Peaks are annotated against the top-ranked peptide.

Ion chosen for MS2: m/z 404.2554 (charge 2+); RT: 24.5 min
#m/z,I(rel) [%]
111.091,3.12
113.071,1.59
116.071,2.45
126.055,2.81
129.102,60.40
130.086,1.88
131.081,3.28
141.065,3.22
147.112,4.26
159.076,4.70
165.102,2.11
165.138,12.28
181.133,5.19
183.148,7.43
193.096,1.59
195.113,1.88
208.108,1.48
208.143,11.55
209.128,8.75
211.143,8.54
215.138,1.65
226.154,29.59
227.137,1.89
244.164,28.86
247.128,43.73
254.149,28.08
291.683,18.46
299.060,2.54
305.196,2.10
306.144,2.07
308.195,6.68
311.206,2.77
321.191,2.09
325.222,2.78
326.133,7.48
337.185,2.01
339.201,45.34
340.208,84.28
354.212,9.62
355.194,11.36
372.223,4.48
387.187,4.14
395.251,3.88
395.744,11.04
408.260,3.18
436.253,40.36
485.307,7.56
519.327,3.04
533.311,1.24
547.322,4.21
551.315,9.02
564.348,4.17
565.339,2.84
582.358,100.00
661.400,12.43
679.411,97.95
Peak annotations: {"y5": 582.358, "y6": 679.411, "y6²⁺": 340.208, "y1-H2O": 129.102, "internal PLQ": 339.201, "internal PPLQ": 436.253, "b2": 226.154, "y2": 244.164, "y5²⁺": 291.683, "b6": 661.400, "b2-H2O": 208.143, "y3-NH3": 355.194, "parent-NH3²⁺": 395.744, "y3-H2O": 354.212, "b2-NH3": 209.128, "internal PL": 211.143, "y4": 485.307, "internal PL-CO": 183.148, "internal PPL": 308.195, "y3": 372.223, "y1": 147.112, "b5-NH3": 547.322, "b5": 564.348, "parent-H2O²⁺": 395.251, "b3-H2O": 305.196, "y2-NH3": 227.137, "internal PP": 195.113, "y1-NH3": 130.086}
Call: KPPLQPK - 99%
Modified residues: none | Elemental formula: C38H66N10O9 | Calculated mass: 806.5014 Da | Explained intensity: 79% | Cleavages seen: 6 of 6 | Protein match: Cyclic AMP-dependent transcription factor ATF-6 beta (ATF6B, Q99941) | Position in protein: 241-247 | Species: Homo sapiens | Order not shown by the fragments: none

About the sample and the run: The biological material was derived from Homo sapiens. The peptides result from digestion with trypsin. Peptide fragmentation: HCD.